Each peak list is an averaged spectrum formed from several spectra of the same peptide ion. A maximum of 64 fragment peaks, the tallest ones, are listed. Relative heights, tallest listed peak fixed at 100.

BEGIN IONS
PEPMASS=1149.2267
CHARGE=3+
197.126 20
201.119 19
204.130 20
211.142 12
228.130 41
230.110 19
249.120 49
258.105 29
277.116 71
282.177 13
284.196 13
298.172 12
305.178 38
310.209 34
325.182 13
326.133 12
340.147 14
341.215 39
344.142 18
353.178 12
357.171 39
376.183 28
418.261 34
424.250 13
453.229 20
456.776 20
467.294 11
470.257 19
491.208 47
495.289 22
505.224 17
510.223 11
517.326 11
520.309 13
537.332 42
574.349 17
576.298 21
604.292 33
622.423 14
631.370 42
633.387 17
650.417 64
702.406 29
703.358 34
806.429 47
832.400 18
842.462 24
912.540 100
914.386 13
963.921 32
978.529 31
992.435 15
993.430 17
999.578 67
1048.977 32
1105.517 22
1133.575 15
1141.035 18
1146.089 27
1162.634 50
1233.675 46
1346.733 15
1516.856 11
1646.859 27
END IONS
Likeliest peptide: FEVDLVEVC(cam)HPN(deam)N(deam)C(cam)N(deam)VGLLAYSPLAGGVLTGK (99%)
Modified residues: carbamidomethylation on C9, deamidation on N12, deamidation on N13, carbamidomethylation on C14 and deamidation on N15 | Monoisotopic mass: 3444.6581 Da | Matched intensity: 52% | Order taken from the database: F1-E2, V8-V16, G17-L19, P23-L24, G31-K32
Ion assignments:
204.130,y2
305.178,y3
418.261,y4
517.326,y5
574.349,y6
631.370,y7
702.406,y8
912.540,y10
456.776,y10++
999.578,y11
1162.634,y12
1233.675,y13
1516.856,y16
277.116,b2
376.183,b3
491.208,b4
604.292,b5
703.358,b6
832.400,b7
201.119,y4-NH3++
249.120,a2
576.298,a5
211.142,PL internal
282.177,PLA internal
284.196,GLL internal
298.172,SPL internal
326.133,EVD-H2O internal
344.142,EVD internal
495.289,PLAGGV internal

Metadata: Organism of origin: Zea mays. Peptide fragmentation: CID.